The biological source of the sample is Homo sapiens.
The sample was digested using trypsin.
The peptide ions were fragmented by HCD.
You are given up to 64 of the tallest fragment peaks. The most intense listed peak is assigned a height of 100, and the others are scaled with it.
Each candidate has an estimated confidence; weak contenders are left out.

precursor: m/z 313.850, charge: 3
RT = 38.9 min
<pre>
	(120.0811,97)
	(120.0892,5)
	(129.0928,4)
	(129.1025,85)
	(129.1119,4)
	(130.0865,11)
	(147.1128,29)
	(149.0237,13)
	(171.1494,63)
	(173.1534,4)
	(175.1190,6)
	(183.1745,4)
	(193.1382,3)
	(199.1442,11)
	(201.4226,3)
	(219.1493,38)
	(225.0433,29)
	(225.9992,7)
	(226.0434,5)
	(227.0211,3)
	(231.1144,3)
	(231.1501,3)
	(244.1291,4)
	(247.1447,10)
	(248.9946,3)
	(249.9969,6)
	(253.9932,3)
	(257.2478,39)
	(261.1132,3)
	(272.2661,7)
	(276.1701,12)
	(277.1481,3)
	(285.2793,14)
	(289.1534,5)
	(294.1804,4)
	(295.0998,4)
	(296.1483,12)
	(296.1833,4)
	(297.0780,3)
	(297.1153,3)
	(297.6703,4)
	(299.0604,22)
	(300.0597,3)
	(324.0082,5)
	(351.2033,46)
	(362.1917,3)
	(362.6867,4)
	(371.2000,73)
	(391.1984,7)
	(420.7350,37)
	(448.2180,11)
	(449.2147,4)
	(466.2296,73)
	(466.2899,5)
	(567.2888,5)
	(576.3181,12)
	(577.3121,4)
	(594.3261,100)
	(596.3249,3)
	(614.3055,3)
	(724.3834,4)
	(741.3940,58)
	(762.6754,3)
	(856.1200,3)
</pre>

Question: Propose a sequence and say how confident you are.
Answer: VVFKDGFK, probability 0.99

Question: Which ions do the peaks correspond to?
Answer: 147.1128: y1; 294.1804: y2; 351.2033: y3; 466.2296: y4; 594.3261: y5; 741.3940: y6; 371.2000: y6^2; 420.7350: y7^2; 199.1442: b2; 129.1025: y1-18; 130.0865: y1-17; 276.1701: y2-18; 448.2180: y4-18; 576.3181: y5-18; 289.1534: y5-17^2; 362.1917: y6-18^2; 362.6867: y6-17^2; 171.1494: a2; 219.1493: int VF-28; 244.1291: int KD; 247.1447: int VF; 391.1984: int FKD; 120.0811: imm F

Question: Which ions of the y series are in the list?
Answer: y1, y2, y3, y4, y5, y6 and y7.

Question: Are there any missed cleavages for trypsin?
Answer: It contains 1, located after K4.